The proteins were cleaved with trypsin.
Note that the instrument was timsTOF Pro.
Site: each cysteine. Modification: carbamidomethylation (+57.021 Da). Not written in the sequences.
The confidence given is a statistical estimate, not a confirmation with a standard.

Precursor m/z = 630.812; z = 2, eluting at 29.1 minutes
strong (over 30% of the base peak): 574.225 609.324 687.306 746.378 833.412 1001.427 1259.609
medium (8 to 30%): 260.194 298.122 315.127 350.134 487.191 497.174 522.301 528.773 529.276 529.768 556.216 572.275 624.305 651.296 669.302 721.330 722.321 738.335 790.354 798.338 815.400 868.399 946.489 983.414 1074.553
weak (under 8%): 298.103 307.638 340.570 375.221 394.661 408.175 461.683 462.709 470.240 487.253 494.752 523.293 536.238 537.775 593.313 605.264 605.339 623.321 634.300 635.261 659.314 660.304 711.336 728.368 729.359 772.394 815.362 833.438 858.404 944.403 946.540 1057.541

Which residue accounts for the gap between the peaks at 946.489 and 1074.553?
The separation is 128.064, consistent with glutamine (Q) at residue mass 128.059.

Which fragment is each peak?
833.412 is y7 | 1001.427 is b9 | 609.324 is y5 | 746.378 is y6 | 946.489 is y8 | 1074.553 is y9 | 983.414 is b9-H2O | 815.400 is y7-H2O | 529.276 is y9-NH3 2+ | 260.194 is y2 | 868.399 is b8-H2O | 487.191 is int. HSFD | 528.773 is y9-H2O 2+ | 350.134 is int. SFD | 721.330 is b7-H2O | 315.127 is b3 | 537.775 is y9 2+ | 728.368 is y6-H2O | 375.221 is y3 | 634.300 is b6-H2O | 298.103 is b3-NH3 | 729.359 is y6-NH3 | 1057.541 is y9-NH3

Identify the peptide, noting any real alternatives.
GEQISHSFDIK (99%)

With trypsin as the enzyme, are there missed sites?
Zero.